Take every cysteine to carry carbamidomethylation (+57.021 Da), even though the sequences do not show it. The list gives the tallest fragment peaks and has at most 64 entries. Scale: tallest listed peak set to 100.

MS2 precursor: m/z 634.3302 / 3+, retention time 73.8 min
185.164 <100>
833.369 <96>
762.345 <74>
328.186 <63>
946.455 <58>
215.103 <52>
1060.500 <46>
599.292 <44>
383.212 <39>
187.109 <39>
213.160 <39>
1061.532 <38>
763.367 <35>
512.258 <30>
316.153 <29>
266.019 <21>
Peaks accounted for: y3 at 383.21 | y4 at 512.26 | y5 at 599.29 | y6 at 762.35 | y9 at 1060.50 | b2 at 213.16 | b3 at 328.19 | a2 at 185.16 | int VD-CO at 187.11 | int VD at 215.10
Rank 1: IVDVISDVNLAYSEHAR (confidence 90%)
Mods: none
Intensity explained: 65%
Bonds covered: 7 of 16
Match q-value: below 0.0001
Taxon: Streptococcus pneumoniae
Precursor neutral mass: 1899.969 Da
Order taken from the database: I1-V2, V4-V8, N9-A11, H15-R17

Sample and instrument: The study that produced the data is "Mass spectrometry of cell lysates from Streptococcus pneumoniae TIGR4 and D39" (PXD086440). The study's record names Streptococcus pneumoniae TIGR4 and Streptococcus pneumoniae D39. Recorded for this sample: strain: TIGR4; genotype: wild type; material: cell lysate; extract: size-exclusion fractions 4-5, >10 kDa, SDS-PAGE band. The protease used was trypsin. Run on Q Exactive HF.